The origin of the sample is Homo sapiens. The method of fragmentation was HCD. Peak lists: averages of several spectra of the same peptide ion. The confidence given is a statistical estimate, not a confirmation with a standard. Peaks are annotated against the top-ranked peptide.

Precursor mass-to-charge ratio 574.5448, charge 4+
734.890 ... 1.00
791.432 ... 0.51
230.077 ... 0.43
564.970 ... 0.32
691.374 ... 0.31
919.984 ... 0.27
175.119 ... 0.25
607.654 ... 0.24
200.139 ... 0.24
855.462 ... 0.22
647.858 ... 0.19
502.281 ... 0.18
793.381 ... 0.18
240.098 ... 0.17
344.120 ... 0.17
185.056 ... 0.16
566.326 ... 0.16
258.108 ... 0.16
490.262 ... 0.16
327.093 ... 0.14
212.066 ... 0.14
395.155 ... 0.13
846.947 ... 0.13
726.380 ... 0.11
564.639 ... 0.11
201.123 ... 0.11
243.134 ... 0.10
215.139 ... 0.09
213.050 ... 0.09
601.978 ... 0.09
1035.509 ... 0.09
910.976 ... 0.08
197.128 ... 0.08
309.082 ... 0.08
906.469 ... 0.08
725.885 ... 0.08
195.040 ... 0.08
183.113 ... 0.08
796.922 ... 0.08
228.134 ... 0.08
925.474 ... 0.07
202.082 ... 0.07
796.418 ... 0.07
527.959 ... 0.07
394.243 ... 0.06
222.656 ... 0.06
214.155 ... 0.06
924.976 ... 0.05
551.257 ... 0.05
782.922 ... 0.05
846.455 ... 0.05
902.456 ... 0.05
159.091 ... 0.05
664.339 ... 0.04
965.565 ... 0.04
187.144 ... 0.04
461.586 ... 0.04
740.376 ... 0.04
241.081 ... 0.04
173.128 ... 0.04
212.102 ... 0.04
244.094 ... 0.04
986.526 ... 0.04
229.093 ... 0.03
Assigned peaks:
175.119: y1
222.656: y3^2
394.243: y6^2
502.281: y8^2
566.326: y9^2
647.858: y10^2
691.374: y11^2
734.890: y12^2
490.262: y12^3
791.432: y13^2
527.959: y13^3
855.462: y14^2
919.984: y15^2
230.077: b2
344.120: b3
986.526: y8-NH3
725.885: y12-H2O^2
726.380: y12-NH3^2
782.922: y13-NH3^2
846.455: y14-H2O^2
846.947: y14-NH3^2
910.976: y15-H2O^2
212.066: b2-H2O
213.050: b2-NH3
327.093: b3-NH3
202.082: a2
173.128: int IS-CO
183.113: int IS-H2O
187.144: int IT-CO
197.128: int IT-H2O
200.139: int NI-CO
201.123: int IS
215.139: int IT
228.134: int NI
229.093: int NN
240.098: int EQ-H2O
243.134: int IE
258.108: int EQ
Match: DNNIEQISSYKSEITELRR
Match confidence: very strong, 99%
Other contenders: -
Elemental formula: C96H159N29O36; Intensity explained: 73%; Bond coverage: 13 of 18; From protein: Keratin, type I cytoskeletal 10 (KRT10, P13645); Residues: 352-370; Protein's organism: Homo sapiens; Residues whose order the peaks leave open: D1-N2, S12-E13, I14-E16, L17-R18